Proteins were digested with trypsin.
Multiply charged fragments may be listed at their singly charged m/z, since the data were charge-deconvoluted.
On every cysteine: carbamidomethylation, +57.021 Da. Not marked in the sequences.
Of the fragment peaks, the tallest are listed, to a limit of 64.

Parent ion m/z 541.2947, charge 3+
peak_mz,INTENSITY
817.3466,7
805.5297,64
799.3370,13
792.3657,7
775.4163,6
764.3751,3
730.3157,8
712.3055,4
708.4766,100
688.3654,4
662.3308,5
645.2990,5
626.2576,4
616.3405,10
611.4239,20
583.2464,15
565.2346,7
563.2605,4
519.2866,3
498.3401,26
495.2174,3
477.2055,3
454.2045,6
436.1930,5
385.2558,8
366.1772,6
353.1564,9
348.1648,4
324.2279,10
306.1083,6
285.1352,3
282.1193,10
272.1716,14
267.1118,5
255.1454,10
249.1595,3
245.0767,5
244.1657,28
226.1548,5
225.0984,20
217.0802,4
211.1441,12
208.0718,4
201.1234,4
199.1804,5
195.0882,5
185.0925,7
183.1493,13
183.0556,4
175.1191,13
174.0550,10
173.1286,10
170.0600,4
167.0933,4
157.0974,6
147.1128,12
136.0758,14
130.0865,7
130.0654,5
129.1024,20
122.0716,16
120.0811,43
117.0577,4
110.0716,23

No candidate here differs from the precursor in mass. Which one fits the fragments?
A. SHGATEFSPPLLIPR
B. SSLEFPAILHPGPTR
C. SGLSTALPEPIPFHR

A, i.e. SHGATEFSPPLLIPR. The b and y ions that match come to 14 for A, 1 for B and 1 for C.

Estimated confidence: confident
Peak assignments:
imm. H 110.0716
imm. F 120.0811
int. SP-CO 157.0974
int. HG-CO 167.0933
y1+ 175.1191
int. PL-CO 183.1493
int. SP 185.0925
int. HG 195.0882
int. PL 211.1441
b2+ 225.0984
y2-NH3+ 255.1454
y2+ 272.1716
b3+ 282.1193
int. PLL 324.2279
b4+ 353.1564
y3+ 385.2558
b5-H2O+ 436.1930
b5+ 454.2045
y4+ 498.3401
b6-H2O+ 565.2346
b6+ 583.2464
y5+ 611.4239
y6+ 708.4766
b7-H2O+ 712.3055
b7+ 730.3157
b8-H2O+ 799.3370
y7+ 805.5297
b8+ 817.3466